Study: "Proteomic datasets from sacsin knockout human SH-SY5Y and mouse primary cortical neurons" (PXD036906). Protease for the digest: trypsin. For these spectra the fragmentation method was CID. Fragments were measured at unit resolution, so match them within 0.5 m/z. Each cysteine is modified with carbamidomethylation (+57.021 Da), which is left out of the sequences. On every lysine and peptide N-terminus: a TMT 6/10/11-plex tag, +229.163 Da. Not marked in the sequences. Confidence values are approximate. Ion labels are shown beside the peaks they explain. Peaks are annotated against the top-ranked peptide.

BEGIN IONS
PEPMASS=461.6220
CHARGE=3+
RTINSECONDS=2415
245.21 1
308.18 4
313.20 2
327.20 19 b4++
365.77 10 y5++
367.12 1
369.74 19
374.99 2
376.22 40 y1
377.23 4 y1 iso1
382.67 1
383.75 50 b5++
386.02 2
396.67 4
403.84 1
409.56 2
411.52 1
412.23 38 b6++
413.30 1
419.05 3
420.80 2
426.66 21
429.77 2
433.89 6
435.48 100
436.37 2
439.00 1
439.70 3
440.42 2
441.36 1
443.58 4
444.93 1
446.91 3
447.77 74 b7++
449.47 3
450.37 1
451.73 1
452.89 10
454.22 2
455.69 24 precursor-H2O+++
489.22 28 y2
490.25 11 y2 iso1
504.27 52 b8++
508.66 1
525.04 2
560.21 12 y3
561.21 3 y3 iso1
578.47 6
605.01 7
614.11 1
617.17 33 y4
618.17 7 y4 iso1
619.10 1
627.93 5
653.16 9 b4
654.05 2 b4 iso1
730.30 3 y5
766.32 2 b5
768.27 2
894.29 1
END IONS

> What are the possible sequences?
HTGQIGALK
Estimated confidence: firm, 99%

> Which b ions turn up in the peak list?
b4, b5, b6, b7 and b8.